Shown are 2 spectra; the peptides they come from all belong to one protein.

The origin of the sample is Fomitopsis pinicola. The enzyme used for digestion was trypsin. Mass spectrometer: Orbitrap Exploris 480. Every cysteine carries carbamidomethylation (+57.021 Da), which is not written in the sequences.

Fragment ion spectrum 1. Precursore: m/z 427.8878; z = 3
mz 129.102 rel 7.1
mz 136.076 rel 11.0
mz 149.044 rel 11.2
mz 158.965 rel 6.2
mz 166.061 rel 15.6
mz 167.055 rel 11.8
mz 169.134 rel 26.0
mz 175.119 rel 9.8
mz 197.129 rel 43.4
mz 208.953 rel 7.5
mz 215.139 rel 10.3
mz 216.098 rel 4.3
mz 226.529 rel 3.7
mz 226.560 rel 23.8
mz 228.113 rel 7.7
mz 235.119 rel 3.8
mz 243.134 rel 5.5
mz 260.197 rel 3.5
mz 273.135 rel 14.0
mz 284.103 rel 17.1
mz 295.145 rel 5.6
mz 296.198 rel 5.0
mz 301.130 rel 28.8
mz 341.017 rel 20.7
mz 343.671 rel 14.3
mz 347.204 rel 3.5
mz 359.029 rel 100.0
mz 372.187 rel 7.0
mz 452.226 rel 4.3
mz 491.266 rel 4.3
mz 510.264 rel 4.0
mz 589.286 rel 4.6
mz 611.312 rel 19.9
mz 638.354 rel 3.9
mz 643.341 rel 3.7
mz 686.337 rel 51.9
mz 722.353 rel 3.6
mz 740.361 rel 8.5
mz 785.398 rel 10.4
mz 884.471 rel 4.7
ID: YHPVVPHNYR - confident, 99%
Peaks accounted for:
686.337 → y5
301.130 → b2
343.671 → y5(2+)
273.135 → a2
136.076 → imm(Y)
785.398 → y6
175.119 → y1
295.145 → y4(2+)
296.198 → int PVV
884.471 → y7
589.286 → y4
491.266 → y8(2+)
452.226 → y3

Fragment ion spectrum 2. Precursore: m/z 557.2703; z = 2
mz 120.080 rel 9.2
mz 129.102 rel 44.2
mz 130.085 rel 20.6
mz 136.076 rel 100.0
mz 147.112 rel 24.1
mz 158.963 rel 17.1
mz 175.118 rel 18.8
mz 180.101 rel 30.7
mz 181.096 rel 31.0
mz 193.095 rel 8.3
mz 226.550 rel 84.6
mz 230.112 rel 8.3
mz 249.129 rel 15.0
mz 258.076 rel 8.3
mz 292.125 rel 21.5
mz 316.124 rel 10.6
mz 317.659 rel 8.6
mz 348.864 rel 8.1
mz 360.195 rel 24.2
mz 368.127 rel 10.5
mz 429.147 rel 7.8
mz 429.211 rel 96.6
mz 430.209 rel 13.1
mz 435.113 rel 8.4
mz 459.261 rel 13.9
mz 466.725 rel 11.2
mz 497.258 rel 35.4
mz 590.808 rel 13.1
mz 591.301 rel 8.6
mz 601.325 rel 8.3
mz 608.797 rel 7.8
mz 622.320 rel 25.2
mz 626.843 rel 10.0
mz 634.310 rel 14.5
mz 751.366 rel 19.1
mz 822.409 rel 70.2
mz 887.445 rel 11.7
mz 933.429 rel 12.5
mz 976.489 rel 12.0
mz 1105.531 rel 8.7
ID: YQAEYGGVAR - confident, 99%
Peaks accounted for:
136.076 → imm(Y)
822.409 → y8
622.320 → y6
292.125 → b2
751.366 → y7
175.118 → y1
459.261 → y5
933.429 → y9-NH3
466.725 → y9-H2O(2+)

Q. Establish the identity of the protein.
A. Cytochrome P450 (FOMPIDRAFT_1160380, S8EC42, Fomitopsis schrenkii).

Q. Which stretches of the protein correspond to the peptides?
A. YQAEYGGVAR (59-68), YHPVVPHNYR (382-391).

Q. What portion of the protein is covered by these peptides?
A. They cover 20 of 542 residues (4%).